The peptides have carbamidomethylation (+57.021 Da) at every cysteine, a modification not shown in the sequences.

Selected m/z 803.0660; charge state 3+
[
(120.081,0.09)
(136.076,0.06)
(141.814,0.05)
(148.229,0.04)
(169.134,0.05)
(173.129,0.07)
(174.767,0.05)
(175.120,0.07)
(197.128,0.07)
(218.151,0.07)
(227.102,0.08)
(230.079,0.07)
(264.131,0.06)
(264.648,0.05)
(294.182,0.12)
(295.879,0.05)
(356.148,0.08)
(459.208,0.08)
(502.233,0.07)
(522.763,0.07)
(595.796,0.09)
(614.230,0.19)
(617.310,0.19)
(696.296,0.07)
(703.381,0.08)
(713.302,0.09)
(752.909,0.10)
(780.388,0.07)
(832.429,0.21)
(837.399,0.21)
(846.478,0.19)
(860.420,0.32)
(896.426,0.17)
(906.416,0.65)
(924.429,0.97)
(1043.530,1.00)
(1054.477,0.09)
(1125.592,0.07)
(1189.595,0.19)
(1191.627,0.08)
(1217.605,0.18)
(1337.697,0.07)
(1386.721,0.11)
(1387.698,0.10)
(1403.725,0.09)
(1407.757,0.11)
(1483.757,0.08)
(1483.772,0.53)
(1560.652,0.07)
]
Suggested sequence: REM(ox)ALYGSPPVFPEEEEVIAK
Conf.: fairly confident
Mods: oxidation on M3 | Formula: C108H167N25O35S | Precursor error: -0.6 ppm | Explained intensity: 61% | Bonds covered: 7 of 20 | Protein match: leucine--tRNA ligase (LOC113508534, A0A7E5X4Q3) | Precursor neutral mass: 2406.176 Da
Annotation:
[
(120.081,0.09) immonium F
(136.076,0.06) immonium Y
(141.814,0.05) none
(148.229,0.04) none
(169.134,0.05) internal-PV-CO
(173.129,0.07) none
(174.767,0.05) none
(175.120,0.07) none
(197.128,0.07) internal-PV
(218.151,0.07) y2
(227.102,0.08) internal-PE
(230.079,0.07) none
(264.131,0.06) none
(264.648,0.05) none
(294.182,0.12) internal-PPV
(295.879,0.05) none
(356.148,0.08) internal-PEE
(459.208,0.08) none
(502.233,0.07) none
(522.763,0.07) none
(595.796,0.09) none
(614.230,0.19) internal-PEEEE
(617.310,0.19) b5
(696.296,0.07) none
(703.381,0.08) none
(713.302,0.09) internal-PEEEEV
(752.909,0.10) none
(780.388,0.07) none
(832.429,0.21) none
(837.399,0.21) b7
(846.478,0.19) none
(860.420,0.32) none
(896.426,0.17) none
(906.416,0.65) b8-H2O
(924.429,0.97) b8
(1043.530,1.00) y9
(1054.477,0.09) none
(1125.592,0.07) none
(1189.595,0.19) none
(1191.627,0.08) none
(1217.605,0.18) b11
(1337.697,0.07) none
(1386.721,0.11) y12
(1387.698,0.10) none
(1403.725,0.09) none
(1407.757,0.11) none
(1483.757,0.08) none
(1483.772,0.53) y13
(1560.652,0.07) none
]

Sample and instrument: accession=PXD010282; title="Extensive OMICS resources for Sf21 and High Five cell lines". Species listed for the study: Spodoptera frugiperda and Trichoplusia ni. Sample details: strain: High Five; material: cells; extract: tryptic peptides, high pH reversed-phase prefractionated; method: MaxQuant Andromeda peak list, HCD FTMS. The digestion used trypsin. Multiply charged fragments may be listed at their singly charged m/z, since the data were charge-deconvoluted.